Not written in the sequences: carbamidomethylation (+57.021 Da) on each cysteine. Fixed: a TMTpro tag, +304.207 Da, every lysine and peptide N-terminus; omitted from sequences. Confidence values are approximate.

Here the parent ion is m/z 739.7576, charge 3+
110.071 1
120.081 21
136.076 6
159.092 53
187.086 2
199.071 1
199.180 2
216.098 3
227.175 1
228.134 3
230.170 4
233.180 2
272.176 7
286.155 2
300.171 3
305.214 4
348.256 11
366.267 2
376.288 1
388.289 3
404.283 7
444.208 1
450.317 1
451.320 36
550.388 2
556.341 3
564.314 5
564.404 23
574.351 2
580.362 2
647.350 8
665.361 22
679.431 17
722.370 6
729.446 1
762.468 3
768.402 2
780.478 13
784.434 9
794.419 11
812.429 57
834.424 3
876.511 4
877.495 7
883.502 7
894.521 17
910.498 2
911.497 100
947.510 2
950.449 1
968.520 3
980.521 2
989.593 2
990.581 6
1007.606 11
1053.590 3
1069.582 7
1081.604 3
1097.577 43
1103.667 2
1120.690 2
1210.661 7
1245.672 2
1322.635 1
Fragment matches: b5 at 911.50, b4 at 812.43, imm(W) at 159.09, b6 at 1097.58, y1 at 451.32, y2 at 564.40, b3 at 665.36, imm(F) at 120.08, y5 at 894.52, y3 at 679.43, y4 at 780.48, b4-H2O at 794.42, y6 at 1007.61, a4 at 784.43, b3-H2O at 647.35, y5-NH3 at 877.50, b1 at 404.28, a6 at 1069.58, a5 at 883.50, internal WI-CO at 272.18, b7 at 1210.66, y6-NH3 at 990.58, b2 at 564.31, intact tag at 305.21, y5-H2O at 876.51, internal NT at 216.10, internal WI at 300.17, internal LN at 228.13, y4-H2O at 762.47, y6-H2O at 989.59, internal VW at 286.16, y7 at 1120.69, y7-NH3 at 1103.67, internal IL-CO at 199.18, internal LNTD at 444.21, a1 at 376.29, internal IL at 227.18
Proposed peptide: VCTFVWILNTDLK
Conf.: 0.99
Elemental formula: C91[13C]14H167N19[15N]4O26S | Error: -0.7 ppm | Matched intensity: 88% | Cleavages seen: 12 of 12 | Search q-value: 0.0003 | Taxon: Rattus norvegicus | Measured neutral mass: 2216.251 Da | Stretches of unproven order: none

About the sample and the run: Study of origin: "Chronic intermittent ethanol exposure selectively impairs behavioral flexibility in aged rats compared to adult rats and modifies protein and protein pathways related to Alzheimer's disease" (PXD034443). Source species: Rattus norvegicus. The sample: material: hippocampus; time: young adult (8 weeks old at start); tmt mix: ethanol gavage and water gavage rats; fraction: 24. The peptides come from proteins digested with trypsin. Data were collected on Q Exactive HF.